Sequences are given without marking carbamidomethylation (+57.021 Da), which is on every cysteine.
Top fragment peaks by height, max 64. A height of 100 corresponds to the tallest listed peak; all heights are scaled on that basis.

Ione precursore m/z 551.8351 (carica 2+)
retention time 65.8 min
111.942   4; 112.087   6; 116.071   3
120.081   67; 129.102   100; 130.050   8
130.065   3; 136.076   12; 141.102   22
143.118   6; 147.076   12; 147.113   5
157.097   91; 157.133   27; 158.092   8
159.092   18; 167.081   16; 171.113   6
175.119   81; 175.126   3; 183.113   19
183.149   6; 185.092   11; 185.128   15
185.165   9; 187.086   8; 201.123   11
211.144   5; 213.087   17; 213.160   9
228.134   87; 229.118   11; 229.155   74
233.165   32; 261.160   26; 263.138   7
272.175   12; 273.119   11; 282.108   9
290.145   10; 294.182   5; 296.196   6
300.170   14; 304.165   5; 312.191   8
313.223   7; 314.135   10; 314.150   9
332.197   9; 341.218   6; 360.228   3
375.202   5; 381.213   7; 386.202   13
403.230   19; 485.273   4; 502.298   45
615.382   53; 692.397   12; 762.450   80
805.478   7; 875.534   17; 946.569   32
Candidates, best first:
1. GVALFIVLDR 0.99
Mass error: +0.9 ppm
Explained intensity: 72%
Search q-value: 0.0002
Organism: Synechococcus elongatus
Neutral mass: 1101.656 Da
Stretches of unproven order: G1-V2
Identified fragments: 112.087: imm. R-NH3, 120.081: imm. F, 129.102: a2, 143.118: internal VA-CO, 157.097: b2, 157.133: internal AL-CO, 158.092: y1-NH3, 171.113: internal VA, 175.119: y1, 185.128: internal AL, 185.165: internal IV-CO, 201.123: internal LD-CO, 213.160: internal IV, 228.134: b3, 229.118: internal LD, 233.165: internal LF-CO, 261.160: internal LF, 273.119: y2-NH3, 290.145: y2, 313.223: a4, 332.197: internal ALF, 341.218: b4, 360.228: internal FIV, 386.202: y3-NH3, 403.230: y3, 485.273: y4-NH3, 502.298: y4, 615.382: y5, 762.450: y6, 875.534: y7, 946.569: y8

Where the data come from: Derived from Synechococcus elongatus PCC 7942 = FACHB-805. Protease for the digest: trypsin. Instrument | Q Exactive.